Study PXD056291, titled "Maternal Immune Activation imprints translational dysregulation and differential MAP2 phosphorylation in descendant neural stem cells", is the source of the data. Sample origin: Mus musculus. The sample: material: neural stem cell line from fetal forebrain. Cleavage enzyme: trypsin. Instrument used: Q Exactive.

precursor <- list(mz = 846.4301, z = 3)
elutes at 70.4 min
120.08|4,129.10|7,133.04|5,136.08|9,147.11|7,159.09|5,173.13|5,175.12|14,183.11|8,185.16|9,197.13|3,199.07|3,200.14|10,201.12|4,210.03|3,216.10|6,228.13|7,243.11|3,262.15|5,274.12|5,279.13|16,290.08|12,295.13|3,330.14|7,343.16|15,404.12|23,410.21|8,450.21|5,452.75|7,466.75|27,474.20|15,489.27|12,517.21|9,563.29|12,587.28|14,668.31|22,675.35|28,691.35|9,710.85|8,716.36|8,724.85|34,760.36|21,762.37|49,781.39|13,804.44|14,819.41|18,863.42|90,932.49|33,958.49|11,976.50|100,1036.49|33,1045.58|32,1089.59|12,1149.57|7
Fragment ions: {"133.04": "imm(C(cam))", "173.13": "internal LS-CO", "175.12": "y1", "183.11": "internal LS-H2O", "200.14": "internal NI-CO", "201.12": "internal LS", "216.10": "internal QS", "228.13": "internal NI", "262.15": "y2", "274.12": "internal IC[+57.0215]", "290.08": "internal C[+57.0215]E", "404.12": "internal C[+57.0215]EN", "450.21": "internal PQSH", "466.75": "b8++", "489.27": "y4", "517.21": "internal IC[+57.0215]EN", "563.29": "b5", "675.35": "y6", "691.35": "internal PQSHIQ", "724.85": "b12++", "762.37": "y7", "781.39": "b13++", "804.44": "b7", "863.42": "y8", "932.49": "b8", "958.49": "y9-H2O", "976.50": "y9", "1045.58": "b9", "1089.59": "y10"}
Plausible peptides:
1. IPQSHIQQIC[+57.0215]ENILTSGENLSR	almost certain
Mods: carbamidomethylation on C10 | Chemical formula: C106H177N33O37S | Monoisotopic mass: 2536.2704 Da | Share of listed intensity explained: 70% | Backbone bonds with an ion: 12 of 21 | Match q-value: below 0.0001 | Precursor neutral mass: 2536.268 Da